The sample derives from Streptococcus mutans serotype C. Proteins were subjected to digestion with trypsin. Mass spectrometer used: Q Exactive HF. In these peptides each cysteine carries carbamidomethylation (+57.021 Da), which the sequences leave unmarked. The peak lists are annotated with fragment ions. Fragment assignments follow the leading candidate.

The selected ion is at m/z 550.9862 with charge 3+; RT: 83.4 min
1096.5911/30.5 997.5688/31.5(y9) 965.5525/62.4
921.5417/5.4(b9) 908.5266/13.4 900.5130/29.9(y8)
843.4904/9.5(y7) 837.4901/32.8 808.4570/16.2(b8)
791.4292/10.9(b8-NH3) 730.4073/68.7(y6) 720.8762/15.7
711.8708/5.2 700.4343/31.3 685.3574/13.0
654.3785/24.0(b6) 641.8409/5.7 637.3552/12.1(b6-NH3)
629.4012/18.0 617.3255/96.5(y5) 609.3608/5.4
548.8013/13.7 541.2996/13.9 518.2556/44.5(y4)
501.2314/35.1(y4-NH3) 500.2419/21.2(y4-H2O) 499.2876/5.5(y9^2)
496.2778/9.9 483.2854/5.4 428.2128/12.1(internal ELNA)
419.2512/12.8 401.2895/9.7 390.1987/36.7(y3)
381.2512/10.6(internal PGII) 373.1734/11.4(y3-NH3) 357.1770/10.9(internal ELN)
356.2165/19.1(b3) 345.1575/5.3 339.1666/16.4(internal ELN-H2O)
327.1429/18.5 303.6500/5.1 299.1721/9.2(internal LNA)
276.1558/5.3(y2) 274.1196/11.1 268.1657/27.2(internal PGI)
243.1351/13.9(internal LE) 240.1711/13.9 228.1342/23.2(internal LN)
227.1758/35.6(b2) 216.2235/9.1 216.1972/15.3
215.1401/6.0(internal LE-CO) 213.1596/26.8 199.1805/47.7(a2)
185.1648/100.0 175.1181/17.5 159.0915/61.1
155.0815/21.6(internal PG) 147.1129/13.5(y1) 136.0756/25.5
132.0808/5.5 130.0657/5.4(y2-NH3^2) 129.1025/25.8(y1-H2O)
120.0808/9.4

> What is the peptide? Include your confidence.
1) LLELNAPGIIVQNEK 99%
Apparently also in the isolation window: VIASWMGAHAVELLR (3+, m/z 551.64): y1 175.1181, b2 213.1596, y3 401.2895, y5 629.4012, y6 700.4343, y7 837.4901, y8 908.5266, y9 965.5525, y10 1096.5911